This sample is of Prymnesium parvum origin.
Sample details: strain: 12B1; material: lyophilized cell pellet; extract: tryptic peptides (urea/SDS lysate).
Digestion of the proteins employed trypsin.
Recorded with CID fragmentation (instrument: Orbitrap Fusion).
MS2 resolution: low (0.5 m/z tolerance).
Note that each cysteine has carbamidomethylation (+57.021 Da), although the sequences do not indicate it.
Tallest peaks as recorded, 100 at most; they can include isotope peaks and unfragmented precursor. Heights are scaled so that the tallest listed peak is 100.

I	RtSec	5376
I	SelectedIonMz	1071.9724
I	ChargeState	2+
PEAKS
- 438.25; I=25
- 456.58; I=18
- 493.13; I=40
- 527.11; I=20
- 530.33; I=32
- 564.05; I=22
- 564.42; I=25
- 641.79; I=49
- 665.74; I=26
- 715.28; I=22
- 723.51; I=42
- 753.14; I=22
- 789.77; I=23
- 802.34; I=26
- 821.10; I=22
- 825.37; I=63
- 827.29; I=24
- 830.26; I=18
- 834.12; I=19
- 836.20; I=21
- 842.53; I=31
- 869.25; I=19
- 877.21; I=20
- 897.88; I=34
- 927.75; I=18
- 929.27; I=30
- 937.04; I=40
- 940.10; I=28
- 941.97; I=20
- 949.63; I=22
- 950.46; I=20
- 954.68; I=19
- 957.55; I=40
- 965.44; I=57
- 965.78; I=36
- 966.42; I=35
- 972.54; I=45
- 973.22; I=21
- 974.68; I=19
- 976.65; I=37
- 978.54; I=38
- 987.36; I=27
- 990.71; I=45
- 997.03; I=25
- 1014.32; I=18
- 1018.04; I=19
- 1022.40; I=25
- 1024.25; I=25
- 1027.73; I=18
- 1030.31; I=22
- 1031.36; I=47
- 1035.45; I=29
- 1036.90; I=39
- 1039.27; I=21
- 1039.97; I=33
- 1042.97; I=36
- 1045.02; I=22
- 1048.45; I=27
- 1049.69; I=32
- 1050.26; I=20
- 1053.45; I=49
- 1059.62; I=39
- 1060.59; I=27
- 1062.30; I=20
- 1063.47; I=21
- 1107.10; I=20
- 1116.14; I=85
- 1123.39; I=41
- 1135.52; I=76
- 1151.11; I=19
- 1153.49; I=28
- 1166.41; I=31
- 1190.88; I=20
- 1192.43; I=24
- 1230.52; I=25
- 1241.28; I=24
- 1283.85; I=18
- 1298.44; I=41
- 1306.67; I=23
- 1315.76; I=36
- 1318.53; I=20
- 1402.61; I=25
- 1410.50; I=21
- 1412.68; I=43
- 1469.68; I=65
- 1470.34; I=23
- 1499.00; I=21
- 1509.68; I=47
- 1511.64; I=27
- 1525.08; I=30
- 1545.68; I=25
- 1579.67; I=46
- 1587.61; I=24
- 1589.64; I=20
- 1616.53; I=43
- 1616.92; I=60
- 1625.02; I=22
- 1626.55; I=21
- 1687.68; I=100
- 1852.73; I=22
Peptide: GDIGIAM[+15.9949]GNYYFTCATTGSK (confidence 99%)
PTMs: oxidation on M7 | Formula: C92H139N23O32S2 | Calculated mass: 2141.9398 Da | Mass error: -4.5 ppm | Backbone bonds with an ion: 12 of 19 | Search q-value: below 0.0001 | Protein match: Uncharacterized protein (AB1Y20_011375, A0AB34IPZ0) | Protein positions: 507-526
Explained peaks: 1687.68 y15, 1135.52 y10, 1469.68 y13, 825.37 y8, 1616.92 y14, 1579.67 b14, 972.54 y9, 1412.68 y12, 1298.44 y11, 493.13 y5, 929.27 y17²⁺, 1153.49 b11-H2O, 564.42 y6, 438.25 b5-H2O, 1402.61 b13-NH3, 827.29 b9-H2O, 1852.73 b17, 1318.53 b12, 527.11 b6